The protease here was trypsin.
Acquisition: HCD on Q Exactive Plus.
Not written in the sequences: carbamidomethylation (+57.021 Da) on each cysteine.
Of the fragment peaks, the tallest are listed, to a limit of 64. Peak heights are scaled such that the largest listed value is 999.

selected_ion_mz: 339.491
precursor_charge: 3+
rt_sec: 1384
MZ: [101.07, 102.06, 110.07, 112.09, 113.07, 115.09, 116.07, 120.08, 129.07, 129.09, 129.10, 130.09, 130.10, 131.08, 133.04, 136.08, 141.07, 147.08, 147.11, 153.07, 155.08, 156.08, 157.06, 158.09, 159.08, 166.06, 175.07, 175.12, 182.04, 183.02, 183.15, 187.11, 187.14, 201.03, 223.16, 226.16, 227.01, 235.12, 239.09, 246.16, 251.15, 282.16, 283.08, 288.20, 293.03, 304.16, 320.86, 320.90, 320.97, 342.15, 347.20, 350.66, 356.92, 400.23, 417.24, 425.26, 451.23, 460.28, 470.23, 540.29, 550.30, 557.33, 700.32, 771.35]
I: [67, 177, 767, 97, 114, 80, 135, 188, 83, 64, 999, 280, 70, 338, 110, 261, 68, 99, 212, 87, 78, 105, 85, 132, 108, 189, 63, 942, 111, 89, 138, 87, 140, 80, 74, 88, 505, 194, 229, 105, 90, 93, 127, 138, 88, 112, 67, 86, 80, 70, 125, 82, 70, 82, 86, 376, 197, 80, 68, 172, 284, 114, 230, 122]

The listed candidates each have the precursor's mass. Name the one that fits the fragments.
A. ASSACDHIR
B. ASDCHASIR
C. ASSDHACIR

The answer is ASSACDHIR, option A.

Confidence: confident, 99%
Peak assignments: y_1 +R at 175.12, y_2 +I at 288.20, y_3 +H at 425.26, y_4 +D at 540.29, y_5 +C at 700.32, y_5(2+) at 350.66, y_6 +A at 771.35, b_2 +AS at 159.08, y_1-NH3 at 158.09, y_5-NH3(2+) at 342.15, b_2-H2O at 141.07, a_2 at 131.08, imm(H) at 110.07, imm(R-NH3) at 112.09, imm(C(cam)) at 133.04